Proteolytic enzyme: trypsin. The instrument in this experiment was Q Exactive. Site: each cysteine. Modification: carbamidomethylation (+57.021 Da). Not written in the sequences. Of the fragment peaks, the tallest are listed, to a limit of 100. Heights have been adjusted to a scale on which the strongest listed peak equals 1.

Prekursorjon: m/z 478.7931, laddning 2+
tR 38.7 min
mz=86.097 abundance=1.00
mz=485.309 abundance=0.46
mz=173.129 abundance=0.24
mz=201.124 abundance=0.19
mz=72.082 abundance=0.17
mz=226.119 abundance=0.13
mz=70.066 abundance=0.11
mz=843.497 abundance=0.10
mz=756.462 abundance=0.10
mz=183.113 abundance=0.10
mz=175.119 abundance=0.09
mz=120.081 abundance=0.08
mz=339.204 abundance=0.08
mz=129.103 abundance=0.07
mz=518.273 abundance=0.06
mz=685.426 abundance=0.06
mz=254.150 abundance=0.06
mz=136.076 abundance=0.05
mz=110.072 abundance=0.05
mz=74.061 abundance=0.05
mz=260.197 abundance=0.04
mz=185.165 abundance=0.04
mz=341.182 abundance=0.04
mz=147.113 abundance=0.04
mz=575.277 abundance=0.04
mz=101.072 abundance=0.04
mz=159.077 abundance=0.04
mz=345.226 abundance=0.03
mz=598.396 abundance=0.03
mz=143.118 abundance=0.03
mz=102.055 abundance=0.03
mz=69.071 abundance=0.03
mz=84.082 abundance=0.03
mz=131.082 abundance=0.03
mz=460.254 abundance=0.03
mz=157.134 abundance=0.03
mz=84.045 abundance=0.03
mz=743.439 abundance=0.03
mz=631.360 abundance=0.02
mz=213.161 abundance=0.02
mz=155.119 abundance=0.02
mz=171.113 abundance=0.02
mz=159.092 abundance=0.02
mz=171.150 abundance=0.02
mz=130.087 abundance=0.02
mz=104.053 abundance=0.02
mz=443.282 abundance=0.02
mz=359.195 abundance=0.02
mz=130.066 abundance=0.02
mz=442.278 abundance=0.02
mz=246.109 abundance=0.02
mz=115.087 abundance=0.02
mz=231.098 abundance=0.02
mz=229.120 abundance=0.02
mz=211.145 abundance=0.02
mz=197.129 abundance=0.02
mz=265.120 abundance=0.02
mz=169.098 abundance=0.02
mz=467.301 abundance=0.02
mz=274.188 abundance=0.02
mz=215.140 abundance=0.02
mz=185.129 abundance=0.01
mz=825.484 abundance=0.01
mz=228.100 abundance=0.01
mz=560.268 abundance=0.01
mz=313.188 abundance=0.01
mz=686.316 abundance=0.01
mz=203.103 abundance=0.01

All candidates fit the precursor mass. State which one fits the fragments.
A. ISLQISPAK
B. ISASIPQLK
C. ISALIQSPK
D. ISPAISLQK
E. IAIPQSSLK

(B)

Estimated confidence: confident, 99%
Marked peaks: imm(L/I) 86.097; y4 485.309; a2 173.129; b2 201.124; internal PQ 226.119; imm(P) 70.066; y8 843.497; y7 756.462; b2-H2O 183.113; internal IPQ 339.204; y1-H2O 129.103; y6 685.426; b3-H2O 254.150; y2 260.197; b4-H2O 341.182; y1 147.113; imm(Q) 101.072; internal SA 159.077; y5 598.396; imm(K-NH3) 84.082; internal SA-CO 131.082; imm(Q-NH3) 84.045; y1-NH3 130.087; b4 359.195; internal SAS 246.109; internal IP 211.145; y4-H2O 467.301; y8-H2O 825.484; internal SAS-H2O 228.100